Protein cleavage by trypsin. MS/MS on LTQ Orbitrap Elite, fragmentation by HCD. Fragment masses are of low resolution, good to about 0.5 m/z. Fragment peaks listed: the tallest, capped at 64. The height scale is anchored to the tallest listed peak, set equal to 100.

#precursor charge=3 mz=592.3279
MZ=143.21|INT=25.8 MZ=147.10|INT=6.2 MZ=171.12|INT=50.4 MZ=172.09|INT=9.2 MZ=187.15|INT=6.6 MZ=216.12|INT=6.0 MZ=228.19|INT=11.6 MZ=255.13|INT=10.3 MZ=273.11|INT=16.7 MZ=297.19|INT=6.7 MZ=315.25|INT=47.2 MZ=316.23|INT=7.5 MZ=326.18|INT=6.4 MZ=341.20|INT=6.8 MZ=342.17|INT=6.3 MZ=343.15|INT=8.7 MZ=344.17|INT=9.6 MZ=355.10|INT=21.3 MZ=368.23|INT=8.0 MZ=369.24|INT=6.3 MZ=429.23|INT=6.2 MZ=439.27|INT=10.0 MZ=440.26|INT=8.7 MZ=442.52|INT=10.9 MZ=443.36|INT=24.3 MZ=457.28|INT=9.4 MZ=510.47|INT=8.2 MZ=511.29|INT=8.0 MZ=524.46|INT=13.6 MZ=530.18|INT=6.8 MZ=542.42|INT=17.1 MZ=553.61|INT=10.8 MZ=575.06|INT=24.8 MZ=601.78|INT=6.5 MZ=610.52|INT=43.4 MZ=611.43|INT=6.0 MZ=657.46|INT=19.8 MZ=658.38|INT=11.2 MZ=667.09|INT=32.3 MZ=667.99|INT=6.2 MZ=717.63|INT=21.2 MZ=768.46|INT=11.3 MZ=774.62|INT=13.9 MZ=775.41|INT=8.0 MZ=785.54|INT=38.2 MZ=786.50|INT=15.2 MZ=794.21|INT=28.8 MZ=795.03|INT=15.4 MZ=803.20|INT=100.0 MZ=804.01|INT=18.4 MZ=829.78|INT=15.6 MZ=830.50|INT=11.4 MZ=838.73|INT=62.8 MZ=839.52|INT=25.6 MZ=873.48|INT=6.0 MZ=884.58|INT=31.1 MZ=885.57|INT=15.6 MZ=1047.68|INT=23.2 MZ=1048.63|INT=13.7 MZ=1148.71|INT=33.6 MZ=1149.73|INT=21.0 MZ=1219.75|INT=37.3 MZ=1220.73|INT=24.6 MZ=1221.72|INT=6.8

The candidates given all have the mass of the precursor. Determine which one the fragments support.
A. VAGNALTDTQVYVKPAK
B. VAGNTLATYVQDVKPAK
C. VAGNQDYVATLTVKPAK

VAGNTLATYVQDVKPAK, listed as B. Matched b and y ions per candidate: 14 for A, 22 for B and 12 for C.

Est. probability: 0.99
Annotated peaks: 143.21 (a2) | 147.10 (y1) | 171.12 (b2) | 228.19 (b3) | 297.19 (y3-H2O) | 315.25 (y3) | 524.46 (y9++ or y5-H2O) | 542.42 (y5) | 575.06 (y10++) | 610.52 (y11++) | 657.46 (y6) | 658.38 (y6 isotope) | 667.09 (y12++ or b13++) | 717.63 (y13++) | 768.46 (y7-NH3) | 774.62 (y14++) | 785.54 (y7) | 786.50 (y7 isotope) | 794.21 (y15-H2O++) | 803.20 (y15++) | 838.73 (y16++) | 873.48 (b9-H2O) | 884.58 (y8) | 885.57 (y8 isotope) | 1047.68 (y9) | 1048.63 (y9 isotope) | 1148.71 (y10) | 1149.73 (y10 isotope) | 1219.75 (y11) | 1220.73 (y11 isotope)